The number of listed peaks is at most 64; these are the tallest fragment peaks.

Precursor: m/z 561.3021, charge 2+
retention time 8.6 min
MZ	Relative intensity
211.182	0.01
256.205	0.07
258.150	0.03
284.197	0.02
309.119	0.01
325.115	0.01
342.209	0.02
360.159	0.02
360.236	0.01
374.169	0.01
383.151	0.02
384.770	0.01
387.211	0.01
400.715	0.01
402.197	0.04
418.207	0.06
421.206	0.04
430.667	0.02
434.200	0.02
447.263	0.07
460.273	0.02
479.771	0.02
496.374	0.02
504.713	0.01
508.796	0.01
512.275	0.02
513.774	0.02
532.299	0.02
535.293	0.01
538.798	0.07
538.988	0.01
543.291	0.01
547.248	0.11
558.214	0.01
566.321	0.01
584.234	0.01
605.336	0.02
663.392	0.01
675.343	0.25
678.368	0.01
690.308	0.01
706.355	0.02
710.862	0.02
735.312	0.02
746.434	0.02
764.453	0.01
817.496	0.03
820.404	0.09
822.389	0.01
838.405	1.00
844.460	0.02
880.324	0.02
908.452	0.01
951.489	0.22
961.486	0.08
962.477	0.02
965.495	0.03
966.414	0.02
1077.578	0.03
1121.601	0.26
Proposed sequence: (+57.02)-IIYKENER
Match probability: 80%
Alternative assignments: other, probability 20%
Neutral mass: 1120.590 Da
Fragment assignments: a2 (256.21) | b2 (284.20) | b6-H2O++ (400.72) | y3 (418.21) | int. YKE (421.21) | b3 (447.26) | y4 (547.25) | y5 (675.34) | y6-H2O (820.40) | y6 (838.41) | y7 (951.49) | p (1121.60)

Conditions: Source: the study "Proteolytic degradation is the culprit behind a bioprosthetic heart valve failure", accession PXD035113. Biological source: Homo sapiens. Digestion of the proteins employed trypsin. The instrument used was maXis.